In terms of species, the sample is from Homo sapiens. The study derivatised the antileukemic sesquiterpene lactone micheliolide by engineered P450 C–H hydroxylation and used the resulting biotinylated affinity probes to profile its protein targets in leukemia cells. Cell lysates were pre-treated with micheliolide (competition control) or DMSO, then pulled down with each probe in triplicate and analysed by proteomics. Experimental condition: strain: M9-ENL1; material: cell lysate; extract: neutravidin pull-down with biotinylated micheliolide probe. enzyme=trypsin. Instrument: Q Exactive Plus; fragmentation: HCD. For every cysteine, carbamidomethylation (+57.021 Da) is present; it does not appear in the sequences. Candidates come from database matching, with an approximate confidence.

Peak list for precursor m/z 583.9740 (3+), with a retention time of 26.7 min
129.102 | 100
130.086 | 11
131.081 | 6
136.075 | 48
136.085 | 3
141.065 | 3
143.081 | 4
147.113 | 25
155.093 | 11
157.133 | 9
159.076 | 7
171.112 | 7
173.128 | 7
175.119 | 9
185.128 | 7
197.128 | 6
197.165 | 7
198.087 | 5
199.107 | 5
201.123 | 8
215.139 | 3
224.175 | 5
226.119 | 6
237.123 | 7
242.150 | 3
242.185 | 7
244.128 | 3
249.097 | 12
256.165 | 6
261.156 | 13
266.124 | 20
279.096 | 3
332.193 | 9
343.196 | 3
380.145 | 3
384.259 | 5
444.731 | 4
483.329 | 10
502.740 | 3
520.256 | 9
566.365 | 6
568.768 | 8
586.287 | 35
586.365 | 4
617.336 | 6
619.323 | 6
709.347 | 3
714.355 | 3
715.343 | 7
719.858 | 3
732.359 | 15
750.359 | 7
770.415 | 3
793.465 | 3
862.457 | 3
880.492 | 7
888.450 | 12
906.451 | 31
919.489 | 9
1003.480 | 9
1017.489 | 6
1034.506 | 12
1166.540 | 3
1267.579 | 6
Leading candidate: KLAAVTYN(deam)GVDNNKNK
Probability: 0.99
Other candidates: nothing close
Cleavages seen: 11 of 15
Protein: Septin-7 (SEPTIN7, Q16181)
Protein positions: 313-328
Protein's organism: Homo sapiens
Labelled peaks:
| m/z | ion |
|---|---|
| 147.113 | y1 |
| 261.156 | y2 |
| 131.081 | y2^2 |
| 617.336 | y5 |
| 732.359 | y6 |
| 888.450 | y8 |
| 444.731 | y8^2 |
| 1003.480 | y9 |
| 1166.540 | y10 |
| 1267.579 | y11 |
| 242.185 | b2 |
| 384.259 | b4 |
| 483.329 | b5 |
| 862.457 | b8 |
| 919.489 | b9 |
| 129.102 | y1-H2O |
| 130.086 | y1-NH3 |
| 244.128 | y2-NH3 |
| 714.355 | y6-H2O |
| 715.343 | y6-NH3 |
| 224.175 | b2-H2O |
| 566.365 | b6-H2O |
| 242.150 | int AAV |
| 256.165 | int LAA |
| 343.196 | int AAVT |
| 380.145 | int TYN(deam) |
| 136.075 | immonium Y |